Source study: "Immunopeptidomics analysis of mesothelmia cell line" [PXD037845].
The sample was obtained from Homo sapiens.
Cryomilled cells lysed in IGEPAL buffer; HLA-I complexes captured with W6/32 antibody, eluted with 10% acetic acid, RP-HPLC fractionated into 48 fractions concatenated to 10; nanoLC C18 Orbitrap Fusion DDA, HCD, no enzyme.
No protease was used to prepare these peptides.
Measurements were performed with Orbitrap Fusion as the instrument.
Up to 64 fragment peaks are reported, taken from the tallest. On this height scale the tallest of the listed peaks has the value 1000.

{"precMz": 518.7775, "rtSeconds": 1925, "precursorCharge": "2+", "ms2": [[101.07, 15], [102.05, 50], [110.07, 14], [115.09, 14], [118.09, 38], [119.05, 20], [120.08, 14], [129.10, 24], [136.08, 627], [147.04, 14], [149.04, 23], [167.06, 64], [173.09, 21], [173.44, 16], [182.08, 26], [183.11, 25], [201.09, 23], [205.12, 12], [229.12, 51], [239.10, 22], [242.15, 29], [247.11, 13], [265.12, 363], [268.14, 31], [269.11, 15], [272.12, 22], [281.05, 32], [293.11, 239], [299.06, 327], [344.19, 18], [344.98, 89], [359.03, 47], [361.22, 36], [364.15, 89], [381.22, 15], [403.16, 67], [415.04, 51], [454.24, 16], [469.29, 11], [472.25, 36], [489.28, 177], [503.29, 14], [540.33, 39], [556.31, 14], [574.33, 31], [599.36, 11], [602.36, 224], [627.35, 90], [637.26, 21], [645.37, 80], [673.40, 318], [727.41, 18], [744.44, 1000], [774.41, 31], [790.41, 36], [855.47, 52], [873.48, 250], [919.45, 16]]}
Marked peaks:
* 118.09 = y1 +V
* 205.12 = y2 +S
* 361.22 = y3 +R
* 489.28 = y4 +Q
* 602.36 = y5 +I
* 673.40 = y6 +A
* 744.44 = y7 +A
* 873.48 = y8 +E
* 293.11 = b2 +YE
* 364.15 = b3 +A
* 344.19 = y3-NH3
* 472.25 = y4-NH3
* 727.41 = y7-NH3
* 855.47 = y8-H2O
* 265.12 = a2
* 173.09 = internal-EA-CO
* 201.09 = internal-EA
* 242.15 = internal-IQ
* 272.12 = internal-EAA
* 469.29 = internal-AIQR
* 101.07 = immonium Q
* 102.05 = immonium E
* 136.08 = immonium Y
Shortlist:
1) YEAAIQRSV (0.99)
Modified residues: none | Precursor error: +5.3 ppm | Bond coverage: 8 of 8 | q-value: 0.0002 | Protein match: MAP7 domain-containing protein 1 (MAP7D1, Q3KQU3) | Species: Homo sapiens | Measured neutral mass: 1035.540 Da | Order not shown by the fragments: none